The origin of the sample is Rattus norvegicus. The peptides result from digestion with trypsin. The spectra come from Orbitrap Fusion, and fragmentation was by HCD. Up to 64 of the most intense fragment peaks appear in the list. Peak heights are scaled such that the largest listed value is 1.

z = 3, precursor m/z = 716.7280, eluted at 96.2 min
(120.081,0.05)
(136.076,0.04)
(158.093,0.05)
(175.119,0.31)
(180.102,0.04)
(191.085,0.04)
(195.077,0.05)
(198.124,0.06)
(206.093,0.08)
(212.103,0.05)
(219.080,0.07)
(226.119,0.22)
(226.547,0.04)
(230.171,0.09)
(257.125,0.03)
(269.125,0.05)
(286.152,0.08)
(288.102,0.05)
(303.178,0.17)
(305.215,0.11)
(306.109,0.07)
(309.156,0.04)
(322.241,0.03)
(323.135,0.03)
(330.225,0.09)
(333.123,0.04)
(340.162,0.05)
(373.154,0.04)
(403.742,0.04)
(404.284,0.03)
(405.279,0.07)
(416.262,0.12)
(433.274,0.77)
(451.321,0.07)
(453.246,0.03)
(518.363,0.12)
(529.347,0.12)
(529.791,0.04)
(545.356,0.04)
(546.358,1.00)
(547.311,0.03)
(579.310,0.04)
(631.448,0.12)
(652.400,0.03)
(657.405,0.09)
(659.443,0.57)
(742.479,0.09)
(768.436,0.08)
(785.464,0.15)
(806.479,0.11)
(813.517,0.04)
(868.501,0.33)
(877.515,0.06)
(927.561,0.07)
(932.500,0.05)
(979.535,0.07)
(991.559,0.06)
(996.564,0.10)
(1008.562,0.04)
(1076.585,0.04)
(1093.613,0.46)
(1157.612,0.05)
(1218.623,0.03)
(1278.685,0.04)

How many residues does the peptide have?
A total of 15 residues.

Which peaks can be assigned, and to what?
158.093 is y1-17, 175.119 is y1, 191.085 is int M(ox)A-28, 198.124 is int PQ-28, 212.103 is int NP, 219.080 is int M(ox)A, 226.119 is int PQ, 257.125 is int QQ, 286.152 is y2-17, 303.178 is y2, 305.215 is cleaved tag, 333.123 is int M(ox)AN, 340.162 is int NPQ, 373.154 is int PQM(ox), 405.279 is a1, 416.262 is y3, 433.274 is b1, 518.363 is a2, 529.347 is y4, 546.358 is b2, 547.311 is y9-64(2+), 579.310 is y9(2+), 631.448 is a3, 657.405 is y5, 659.443 is b3, 742.479 is b4-64, 768.436 is y6-17, 785.464 is y6, 806.479 is b4, 813.517 is b5-64, 868.501 is y7-64, 877.515 is b5, 927.561 is b6-64, 932.500 is y7, 991.559 is b6, 996.564 is y8-64, 1093.613 is y9-64, 1157.612 is y9

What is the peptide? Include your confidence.
(tmtpro)-QLIM(ox)ANPQM(ox)QQLIQR (99%)

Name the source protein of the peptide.
Ubiquilin-1 (Ubqln1, Q9JJP9), residues 198 to 212 (other genes whose proteins hold it: 1).

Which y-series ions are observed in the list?
y1, y2, y3, y4, y5, y6, y7 and y9.

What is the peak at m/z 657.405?
That peak, m/z 657.405, is y5: the last 5 residues (QLIQR), charge 1+.

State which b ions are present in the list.
b1, b2, b3, b4, b5 and b6.